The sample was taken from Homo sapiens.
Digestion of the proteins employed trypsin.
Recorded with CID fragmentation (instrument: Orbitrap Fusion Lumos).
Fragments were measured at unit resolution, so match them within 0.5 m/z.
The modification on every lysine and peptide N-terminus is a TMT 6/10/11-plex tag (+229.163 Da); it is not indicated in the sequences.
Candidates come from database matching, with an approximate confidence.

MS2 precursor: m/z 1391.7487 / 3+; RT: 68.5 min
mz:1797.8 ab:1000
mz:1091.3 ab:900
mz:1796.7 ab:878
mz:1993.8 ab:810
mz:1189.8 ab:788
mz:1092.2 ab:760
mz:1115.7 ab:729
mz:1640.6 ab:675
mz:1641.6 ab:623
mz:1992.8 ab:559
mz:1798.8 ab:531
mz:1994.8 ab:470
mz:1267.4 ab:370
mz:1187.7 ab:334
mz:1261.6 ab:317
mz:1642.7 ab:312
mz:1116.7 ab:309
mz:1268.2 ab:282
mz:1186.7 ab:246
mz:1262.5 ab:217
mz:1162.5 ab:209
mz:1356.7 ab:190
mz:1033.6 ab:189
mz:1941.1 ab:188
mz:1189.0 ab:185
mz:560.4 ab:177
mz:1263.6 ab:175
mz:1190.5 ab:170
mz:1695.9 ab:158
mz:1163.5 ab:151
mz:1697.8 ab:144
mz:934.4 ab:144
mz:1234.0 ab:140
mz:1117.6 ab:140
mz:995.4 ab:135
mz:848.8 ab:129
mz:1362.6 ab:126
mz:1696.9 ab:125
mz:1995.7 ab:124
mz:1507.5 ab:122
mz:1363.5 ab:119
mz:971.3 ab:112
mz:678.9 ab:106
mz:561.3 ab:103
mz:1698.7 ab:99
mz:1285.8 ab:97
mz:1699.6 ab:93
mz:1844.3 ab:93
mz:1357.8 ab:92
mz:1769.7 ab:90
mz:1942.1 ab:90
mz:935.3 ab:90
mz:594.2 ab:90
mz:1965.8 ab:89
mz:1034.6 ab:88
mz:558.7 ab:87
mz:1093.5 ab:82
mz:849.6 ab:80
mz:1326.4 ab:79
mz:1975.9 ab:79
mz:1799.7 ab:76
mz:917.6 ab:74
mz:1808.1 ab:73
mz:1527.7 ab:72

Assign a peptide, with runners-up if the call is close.
EEGPYEVEVTYDGVPVPGSPFPLEAVAPTKPSK
Estimated probability: 0.99

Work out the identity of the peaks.
560.4 = y3+, 678.9 = y9++, 917.6 = y4+, 934.4 = b6+, 935.3 = b6+ M+1, 1033.6 = b7+ or y16-H2O++, 1091.3 = y17++, 1115.7 = y6+, 1116.7 = y6+ M+1, 1162.5 = b8+, 1163.5 = b8+ M+1, 1186.7 = y7+, 1189.0 = y19++, 1261.6 = b9+, 1262.5 = b9+ M+1, 1267.4 = y21++, 1285.8 = y8+, 1356.7 = y9+, 1357.8 = y9+ M+1, 1362.6 = b10+, 1363.5 = b10+ M+1, 1640.6 = b12+, 1641.6 = b12+ M+1, 1695.9 = y12+, 1696.9 = y12+ M+1, 1697.8 = b13+, 1698.7 = b13+ M+1, 1796.7 = b14+, 1797.8 = b14+ M+1, 1992.8 = b16+, 1993.8 = b16+ M+1

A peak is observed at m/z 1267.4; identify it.
m/z 1267.4, ion y21++, the last 21 residues (GVPVPGSPFPLEAVAPTKPSK), charge 2+.

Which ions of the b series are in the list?
b6, b8, b9, b10, b12, b13, b14 and b16.

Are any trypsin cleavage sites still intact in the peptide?
No missed cleavages.

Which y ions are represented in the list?
y3, y4, y6, y7, y8, y9, y12, y17, y19 and y21.